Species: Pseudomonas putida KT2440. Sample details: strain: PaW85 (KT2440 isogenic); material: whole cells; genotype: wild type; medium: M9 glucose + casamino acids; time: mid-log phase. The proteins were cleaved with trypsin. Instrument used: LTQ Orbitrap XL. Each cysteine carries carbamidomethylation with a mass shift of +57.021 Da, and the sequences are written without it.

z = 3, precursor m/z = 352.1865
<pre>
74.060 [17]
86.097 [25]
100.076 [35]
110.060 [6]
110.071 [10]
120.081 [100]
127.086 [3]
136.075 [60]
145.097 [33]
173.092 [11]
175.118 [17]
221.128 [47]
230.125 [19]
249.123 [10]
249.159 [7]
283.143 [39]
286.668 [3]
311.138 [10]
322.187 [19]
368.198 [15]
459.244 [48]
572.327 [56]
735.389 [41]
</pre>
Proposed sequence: ATFYLHFR (confident, 99%)
PTMs: none
Elemental formula: C52H71N13O11
Precursor mass error: -1.8 ppm
Intensity explained: 92%
Cleavages seen: 6 of 7
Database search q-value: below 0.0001
From protein: HTH tetR-type domain-containing protein (PP_1941, Q88LJ1)
Peak annotations: {"imm(T)": 74.060, "imm(L/I)": 86.097, "imm(H)": 110.071, "imm(F)": 120.081, "imm(Y)": 136.075, "a2": 145.097, "b2": 173.092, "y1": 175.118, "internal TF-CO": 221.128, "y3++": 230.125, "internal TF": 249.123, "internal FY-CO": 283.143, "y4++": 286.668, "internal FY": 311.138, "y2": 322.187, "y5++": 368.198, "y3": 459.244, "y4": 572.327, "y5": 735.389}